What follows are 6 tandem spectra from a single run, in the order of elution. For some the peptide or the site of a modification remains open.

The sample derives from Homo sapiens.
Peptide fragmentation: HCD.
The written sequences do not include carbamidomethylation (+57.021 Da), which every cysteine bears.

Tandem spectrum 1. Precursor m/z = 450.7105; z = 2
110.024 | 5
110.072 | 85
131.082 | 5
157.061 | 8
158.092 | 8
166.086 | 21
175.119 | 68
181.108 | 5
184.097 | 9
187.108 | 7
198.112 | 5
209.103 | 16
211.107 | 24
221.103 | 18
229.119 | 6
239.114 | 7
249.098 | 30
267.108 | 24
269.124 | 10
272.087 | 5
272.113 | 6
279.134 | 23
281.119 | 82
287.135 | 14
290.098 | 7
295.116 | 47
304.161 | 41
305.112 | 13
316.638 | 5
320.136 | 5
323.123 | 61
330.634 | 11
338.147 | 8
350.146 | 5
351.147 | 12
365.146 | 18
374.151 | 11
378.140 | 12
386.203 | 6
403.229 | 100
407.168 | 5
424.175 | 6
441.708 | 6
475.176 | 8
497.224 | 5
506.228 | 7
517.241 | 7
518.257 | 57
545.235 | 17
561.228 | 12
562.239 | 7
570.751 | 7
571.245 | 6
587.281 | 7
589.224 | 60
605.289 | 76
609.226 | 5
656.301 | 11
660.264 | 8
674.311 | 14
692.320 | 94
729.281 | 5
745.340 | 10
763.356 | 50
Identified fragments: 175.119 y1 +R; 304.161 y2 +E; 403.229 y3 +V; 518.257 y4 +D; 605.289 y5 +S; 692.320 y6 +S; 763.356 y7 +A; 209.103 b2 +HA; 158.092 y1-NH3; 287.135 y2-NH3; 386.203 y3-NH3; 587.281 y5-H2O; 674.311 y6-H2O; 338.147 y6-NH3++; 745.340 y7-H2O; 181.108 a2; 441.708 precursor-H2O++; 211.107 internal VE-H2O; 229.119 internal VE; 272.087 internal SSD-H2O; 290.098 internal SSD; 110.072 H immonium
Peptide candidates: {"HASSDVER": 0.99}
Precursor error: -3.6 ppm | Intensity explained: 53% | Bond coverage: 7 of 7 | Precursor neutral mass: 899.406 Da

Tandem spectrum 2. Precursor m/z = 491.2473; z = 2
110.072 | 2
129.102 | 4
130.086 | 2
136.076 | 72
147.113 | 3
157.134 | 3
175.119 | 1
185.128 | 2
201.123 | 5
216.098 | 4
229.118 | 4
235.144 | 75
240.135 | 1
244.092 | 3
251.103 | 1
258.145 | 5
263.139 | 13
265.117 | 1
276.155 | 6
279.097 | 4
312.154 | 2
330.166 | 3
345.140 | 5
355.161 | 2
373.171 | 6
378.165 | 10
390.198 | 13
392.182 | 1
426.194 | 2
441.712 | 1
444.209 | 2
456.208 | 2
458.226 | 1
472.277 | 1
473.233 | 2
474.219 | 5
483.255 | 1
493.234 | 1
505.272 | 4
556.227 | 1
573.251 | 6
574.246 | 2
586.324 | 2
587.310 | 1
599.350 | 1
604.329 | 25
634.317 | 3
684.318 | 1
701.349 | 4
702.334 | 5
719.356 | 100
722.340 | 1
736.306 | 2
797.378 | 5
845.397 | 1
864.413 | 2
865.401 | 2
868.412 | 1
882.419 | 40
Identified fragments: 147.113 y1 +K; 276.155 y2 +E; 390.198 y3 +N; 604.329 y5 +IT; 719.356 y6 +D; 882.419 y7 +Y; 441.712 y7++; 263.139 b2 +VY; 378.165 b3 +D; 129.102 y1-H2O; 130.086 y1-NH3; 258.145 y2-H2O; 373.171 y3-NH3; 473.233 y4-H2O; 474.219 y4-NH3; 586.324 y5-H2O; 701.349 y6-H2O; 702.334 y6-NH3; 864.413 y7-H2O; 235.144 a2; 201.123 internal DI-CO; 216.098 internal TN; 229.118 internal DI; 244.092 internal NE; 251.103 internal YD-CO; 279.097 internal YD; 312.154 internal DIT-H2O; 330.166 internal DIT; 345.140 internal TNE; 392.182 internal YDI; 444.209 internal DITN; 458.226 internal ITNE; 136.076 Y immonium
Peptide candidates: {"VYDITNEK": 0.99}
Precursor error: -1.5 ppm | Intensity explained: 89% | Bond coverage: 6 of 7 | Precursor neutral mass: 980.480 Da

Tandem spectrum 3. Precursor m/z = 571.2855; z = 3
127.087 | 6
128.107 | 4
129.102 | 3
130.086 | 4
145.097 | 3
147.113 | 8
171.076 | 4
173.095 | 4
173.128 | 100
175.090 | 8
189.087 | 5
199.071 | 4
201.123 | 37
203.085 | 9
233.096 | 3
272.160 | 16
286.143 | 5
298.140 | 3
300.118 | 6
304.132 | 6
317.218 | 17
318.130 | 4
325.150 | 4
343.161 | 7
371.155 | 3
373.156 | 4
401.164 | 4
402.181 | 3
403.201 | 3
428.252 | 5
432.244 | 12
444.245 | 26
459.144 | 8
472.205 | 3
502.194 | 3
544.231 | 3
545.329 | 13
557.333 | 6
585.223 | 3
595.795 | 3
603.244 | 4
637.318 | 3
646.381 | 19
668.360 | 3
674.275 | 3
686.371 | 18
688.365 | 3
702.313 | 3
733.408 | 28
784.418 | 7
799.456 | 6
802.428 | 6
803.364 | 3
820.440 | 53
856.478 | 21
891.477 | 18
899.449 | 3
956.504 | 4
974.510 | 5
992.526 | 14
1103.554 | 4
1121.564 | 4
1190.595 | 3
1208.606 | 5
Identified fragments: 147.113 y1 +K; 317.218 y3 +GL; 432.244 y4 +D; 545.329 y5 +I; 646.381 y6 +T; 733.408 y7 +S; 820.440 y8 +S; 891.477 y9 +A; 992.526 y10 +T; 1121.564 y11 +E; 1208.606 y12 +S; 201.123 b2 +SI; 272.160 b3 +A; 403.201 b4 +M; 129.102 y1-H2O; 130.086 y1-NH3; 802.428 y8-H2O; 974.510 y10-H2O; 1103.554 y11-H2O; 1190.595 y12-H2O; 595.795 y12-H2O++; 702.313 b7-H2O; 803.364 b8-H2O; 173.128 a2; 171.076 internal TS-H2O; 175.090 internal AM-CO; 189.087 internal TS; 203.085 internal AM; 233.096 internal MT; 300.118 internal TSE-H2O; 304.132 internal AMT; 318.130 internal TSE
Peptide candidates: {"SIAMTSETASSTIDGLK": 0.99}
Precursor error: +0.1 ppm | Intensity explained: 70% | Bond coverage: 14 of 16 | Precursor neutral mass: 1710.835 Da

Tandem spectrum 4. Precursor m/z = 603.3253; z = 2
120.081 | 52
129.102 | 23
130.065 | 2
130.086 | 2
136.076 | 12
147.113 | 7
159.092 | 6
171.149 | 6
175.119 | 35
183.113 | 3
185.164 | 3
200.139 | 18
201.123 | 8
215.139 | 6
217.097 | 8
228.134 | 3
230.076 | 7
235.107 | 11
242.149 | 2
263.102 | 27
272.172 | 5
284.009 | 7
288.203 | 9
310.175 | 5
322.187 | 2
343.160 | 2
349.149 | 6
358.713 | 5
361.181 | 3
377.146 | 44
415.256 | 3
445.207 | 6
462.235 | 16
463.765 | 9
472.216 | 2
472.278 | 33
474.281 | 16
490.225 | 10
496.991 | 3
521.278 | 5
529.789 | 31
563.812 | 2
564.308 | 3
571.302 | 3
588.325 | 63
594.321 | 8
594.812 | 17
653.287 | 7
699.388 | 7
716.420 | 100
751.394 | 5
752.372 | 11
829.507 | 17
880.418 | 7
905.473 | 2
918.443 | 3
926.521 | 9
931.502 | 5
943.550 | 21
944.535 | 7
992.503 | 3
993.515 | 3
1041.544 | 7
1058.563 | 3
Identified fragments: 175.119 y1 +R; 288.203 y2 +I; 474.281 y3 +W; 588.325 y4 +N; 716.420 y5 +K; 358.713 y5++; 829.507 y6 +I; 415.256 y6++; 943.550 y7 +N; 472.278 y7++; 1058.563 y8 +D; 529.789 y8++; 263.102 b2 +FD; 377.146 b3 +N; 490.225 b4 +I; 918.443 b7 +KNW; 571.302 y4-NH3; 699.388 y5-NH3; 926.521 y7-NH3; 463.765 y7-NH3++; 1041.544 y8-NH3; 521.278 y8-NH3++; 472.216 b4-H2O; 235.107 a2; 349.149 a3; 462.235 a4; 594.321 precursor-H2O++; 594.812 precursor-NH3++; 200.139 internal NI-CO; 228.134 internal NI; 230.076 internal DN; 343.160 internal DNI; 120.081 F immonium; 159.092 W immonium
Peptide candidates: {"FDNIKNWIR": 0.99}
Precursor error: +0.6 ppm | Intensity explained: 78% | Bond coverage: 8 of 8 | Precursor neutral mass: 1204.636 Da

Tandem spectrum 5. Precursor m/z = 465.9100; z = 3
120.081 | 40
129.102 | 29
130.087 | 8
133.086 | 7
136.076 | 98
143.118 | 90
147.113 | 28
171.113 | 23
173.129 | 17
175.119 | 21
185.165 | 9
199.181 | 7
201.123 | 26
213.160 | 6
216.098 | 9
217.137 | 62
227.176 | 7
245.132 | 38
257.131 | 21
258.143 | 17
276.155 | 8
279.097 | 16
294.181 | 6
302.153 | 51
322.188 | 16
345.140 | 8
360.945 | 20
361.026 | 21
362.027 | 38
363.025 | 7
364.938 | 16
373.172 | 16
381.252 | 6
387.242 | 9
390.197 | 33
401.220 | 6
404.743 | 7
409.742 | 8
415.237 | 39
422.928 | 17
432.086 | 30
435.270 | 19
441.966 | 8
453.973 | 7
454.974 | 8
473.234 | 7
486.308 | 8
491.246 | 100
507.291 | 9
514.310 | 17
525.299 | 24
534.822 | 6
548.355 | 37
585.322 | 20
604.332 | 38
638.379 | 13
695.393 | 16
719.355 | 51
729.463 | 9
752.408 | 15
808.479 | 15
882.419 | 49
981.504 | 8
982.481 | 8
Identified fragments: 147.113 y1 +K; 276.155 y2 +E; 390.197 y3 +N; 491.246 y4 +T; 604.332 y5 +I; 719.355 y6 +D; 882.419 y7 +Y; 171.113 b2 +GI; 302.153 b3 +M; 415.237 b4 +L; 514.310 b5 +V; 129.102 y1-H2O; 130.087 y1-NH3; 258.143 y2-H2O; 373.172 y3-NH3; 473.234 y4-H2O; 143.118 a2; 387.242 a4; 486.308 a5; 185.165 internal LV-CO; 213.160 internal LV; 216.098 internal TN; 217.137 internal IM-CO; 245.132 internal IM; 279.097 internal YD; 345.140 internal TNE; 136.076 Y immonium
Peptide candidates: {"GIMLVYDITNEK": 0.99}
Precursor error: -2.4 ppm | Intensity explained: 61% | Bond coverage: 10 of 11 | Precursor neutral mass: 1394.708 Da

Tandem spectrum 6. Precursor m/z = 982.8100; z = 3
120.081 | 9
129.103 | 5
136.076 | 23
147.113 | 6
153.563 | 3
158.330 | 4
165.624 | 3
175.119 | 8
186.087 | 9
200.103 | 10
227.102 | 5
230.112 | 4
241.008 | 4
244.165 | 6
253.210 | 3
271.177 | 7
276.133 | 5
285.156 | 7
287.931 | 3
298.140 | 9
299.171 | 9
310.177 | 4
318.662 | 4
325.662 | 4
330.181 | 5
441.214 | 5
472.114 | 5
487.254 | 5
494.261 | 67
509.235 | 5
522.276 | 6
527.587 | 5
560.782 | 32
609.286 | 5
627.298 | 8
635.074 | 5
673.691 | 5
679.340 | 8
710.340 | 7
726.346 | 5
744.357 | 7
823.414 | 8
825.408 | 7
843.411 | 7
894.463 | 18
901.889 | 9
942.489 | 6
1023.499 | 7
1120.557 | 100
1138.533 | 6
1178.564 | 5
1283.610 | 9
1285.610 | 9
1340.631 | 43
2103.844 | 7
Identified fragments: 147.113 y1 +K; 310.177 y2 +Y; 494.261 y4 +PS; 609.286 y5 +D; 710.340 y6 +T; 823.414 y7 +L; 894.463 y8 +A; 1023.499 y9 +E; 1120.557 y10 +P; 560.782 y10++; 1283.610 y11 +Y; 1340.631 y12 +G; 200.103 b3 +GAA; 299.171 b4 +V; 487.254 b6 +ST; 744.357 b9 +AGE; 843.411 b10 +V; 942.489 b11 +V; 129.103 y1-H2O; 726.346 b9-H2O; 825.408 b10-H2O; 271.177 a4; 227.102 internal PE; 230.112 internal QT; 276.133 internal FQ; 298.140 internal PEA; 627.298 internal PEALTD; 120.081 F immonium; 136.076 Y immonium
Peptide candidates: {"GAAVSTAGEVVFQTGMVGYPEALTDPSYK isolated at M+1": 0.80, "GAAVSTAGEVVFQ(+0.98)TGMVGYPEALTDPSYK": 0.05}
Either deamidation, or the instrument picked a heavier isotope.
Precursor neutral mass: 2945.408 Da (M+1 peak)